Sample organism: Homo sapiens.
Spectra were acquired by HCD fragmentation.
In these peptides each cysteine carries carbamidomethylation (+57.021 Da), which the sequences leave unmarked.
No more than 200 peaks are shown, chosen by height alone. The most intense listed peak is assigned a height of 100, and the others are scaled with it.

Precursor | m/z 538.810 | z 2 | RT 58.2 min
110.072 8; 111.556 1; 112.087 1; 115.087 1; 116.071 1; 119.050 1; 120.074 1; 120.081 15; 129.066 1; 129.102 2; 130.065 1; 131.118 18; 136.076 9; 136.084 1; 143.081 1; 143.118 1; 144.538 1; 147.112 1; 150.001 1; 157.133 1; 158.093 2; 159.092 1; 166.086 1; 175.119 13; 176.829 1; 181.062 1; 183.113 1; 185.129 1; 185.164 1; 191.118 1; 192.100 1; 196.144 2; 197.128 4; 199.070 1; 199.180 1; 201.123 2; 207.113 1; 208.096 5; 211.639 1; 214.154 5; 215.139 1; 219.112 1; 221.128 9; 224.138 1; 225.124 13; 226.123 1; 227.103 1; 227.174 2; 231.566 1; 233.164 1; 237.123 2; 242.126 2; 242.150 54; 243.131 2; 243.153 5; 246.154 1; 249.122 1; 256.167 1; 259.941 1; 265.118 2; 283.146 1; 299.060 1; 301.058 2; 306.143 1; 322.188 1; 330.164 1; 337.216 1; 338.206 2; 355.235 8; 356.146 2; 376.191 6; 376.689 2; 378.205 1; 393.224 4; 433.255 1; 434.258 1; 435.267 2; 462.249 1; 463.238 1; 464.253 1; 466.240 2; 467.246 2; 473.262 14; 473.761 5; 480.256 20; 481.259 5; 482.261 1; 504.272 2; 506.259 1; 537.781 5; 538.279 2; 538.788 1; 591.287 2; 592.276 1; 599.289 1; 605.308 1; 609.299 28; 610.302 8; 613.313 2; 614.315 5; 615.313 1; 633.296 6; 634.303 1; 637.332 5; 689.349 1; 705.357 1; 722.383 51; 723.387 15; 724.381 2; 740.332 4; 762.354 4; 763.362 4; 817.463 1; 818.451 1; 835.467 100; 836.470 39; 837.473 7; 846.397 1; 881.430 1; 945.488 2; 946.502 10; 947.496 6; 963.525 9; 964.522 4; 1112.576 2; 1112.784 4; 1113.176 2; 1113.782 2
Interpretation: IQILESFAR (prob. 99%)
Share of listed intensity explained: 70%
Fragment annotation:
112.087  R-NH3 immonium
120.081  F immonium
158.093  y1-NH3
175.119  y1
191.118  internal-FA-CO
199.180  internal-IL-CO
214.154  a2
219.112  internal-FA
224.138  b2-H2O
225.124  b2-NH3
227.174  internal-IL
242.150  b2
243.153  b2 13C
246.154  y2
306.143  internal-SFA
330.164  internal-LES
338.206  b3-NH3
355.235  b3
393.224  y3
462.249  y4-H2O
473.262  y8-H2O^2+
473.761  y8-H2O^2+ 13C
480.256  y4
481.259  y4 13C
482.261  y4 13C2
591.287  y5-H2O
592.276  y5-NH3
609.299  y5
610.302  y5 13C
705.357  y6-NH3
722.383  y6
723.387  y6 13C
817.463  y7-H2O
835.467  y7
836.470  y7 13C
837.473  y7 13C2
946.502  y8-NH3
963.525  y8
964.522  y8 13C